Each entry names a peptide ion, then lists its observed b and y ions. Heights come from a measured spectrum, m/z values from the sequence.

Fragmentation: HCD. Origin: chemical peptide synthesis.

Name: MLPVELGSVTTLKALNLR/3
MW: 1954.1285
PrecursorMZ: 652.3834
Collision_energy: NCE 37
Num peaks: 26
175.119 32 y1
245.132 23 b2
288.203 7 y2
357.735 9 y6^2
402.246 18 y3
414.277 4 y7^2
441.253 4 b4
464.801 7 y8^2
515.330 46 y4
564.859 9 y10^2
586.367 93 y5
608.375 14 y11^2
636.885 58 y12^2
693.427 47 y13^2
714.462 84 y6
757.949 60 y14^2
807.483 23 y15^2
827.546 43 y7
856.009 11 y16^2
928.594 57 y8
1029.641 100 y9
1128.710 23 y10
1215.742 16 y11
1272.763 63 y12
1385.848 22 y13
1514.890 12 y14

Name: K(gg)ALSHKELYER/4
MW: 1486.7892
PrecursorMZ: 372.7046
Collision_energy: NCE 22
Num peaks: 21
175.119 6 y1
234.116 3 y3^2
290.658 1 y4^2
304.162 18 y2
314.182 22 b2
325.507 7 y7^3
341.198 1 b8^3
354.517 14 y8^3
392.212 16 y9^3
415.891 9 y10^3
419.227 15 y6^2
427.266 5 b3
454.751 3 b7^2
467.225 25 y3
487.756 35 y7^2
531.272 100 y8^2
580.309 12 y4
587.814 34 y9^2
623.333 33 y10^2
709.352 18 y5
837.446 10 y6

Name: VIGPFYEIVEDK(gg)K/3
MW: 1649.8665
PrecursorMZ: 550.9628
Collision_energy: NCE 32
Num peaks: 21
147.113 7 y1
195.129 2 y2^2
213.160 26 b2
270.181 5 b3
366.698 9 y5^2
389.251 55 y2
504.278 36 y3
514.302 11 b5
569.293 3 y8^2
633.320 89 y4
677.366 12 b6
691.354 16 y10^2
719.864 16 y11^2
732.389 100 y5
776.406 4 y12^2
806.408 37 b7
845.473 47 y6
919.492 8 b8
974.515 40 y7
1137.579 29 y8
1284.647 9 y9

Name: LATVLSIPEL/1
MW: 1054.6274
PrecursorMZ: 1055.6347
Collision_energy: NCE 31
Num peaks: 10
185.128 9 b2
261.145 7 y2
286.176 35 b3
358.197 98 y3
385.245 100 b4
471.281 19 y4
498.329 28 b5
585.361 21 b6
698.445 5 b7
942.551 9 y9

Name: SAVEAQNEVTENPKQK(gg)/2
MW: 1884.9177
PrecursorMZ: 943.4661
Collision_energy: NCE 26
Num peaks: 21
258.145 17 b3
261.156 36 y1
387.187 19 b4
389.214 17 y2
458.225 24 b5
586.283 22 b6
614.362 100 y4
728.405 47 y5
750.376 16 y12^2
814.897 38 y13^2
829.369 39 b8
857.448 27 y6
864.432 51 y14^2
928.437 33 b9
958.495 93 y7
1057.564 46 y8
1186.606 24 y9
1272.570 21 b12
1300.649 49 y10
1428.708 19 y11
1499.745 41 y12

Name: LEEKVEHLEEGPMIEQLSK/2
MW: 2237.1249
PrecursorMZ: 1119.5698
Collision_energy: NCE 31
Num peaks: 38
147.113 24 y1
234.145 76 y2
243.134 65 b2
347.229 65 y3
372.177 59 b3
475.287 76 y4
500.271 35 b4
599.340 82 b5
604.330 88 y5
647.320 12 b11^2
695.846 24 b12^2
717.414 24 y6
728.383 82 b6
761.366 47 b13^2
817.908 35 b14^2
820.403 18 y14^2
865.441 82 b7
882.430 47 b15^2
933.985 24 y16^2
945.507 41 y8
946.459 53 b16^2
978.525 100 b8
998.506 41 y17^2
1002.529 94 y9
1003.001 29 b17^2
1063.028 18 y18^2
1107.568 41 b9
1131.571 35 y10
1236.611 88 b10
1260.614 71 y11
1293.632 35 b11
1373.698 65 y12
1510.757 100 y13
1521.725 29 b13
1634.809 24 b14
1639.800 59 y14
1738.868 18 y15
1763.852 24 b15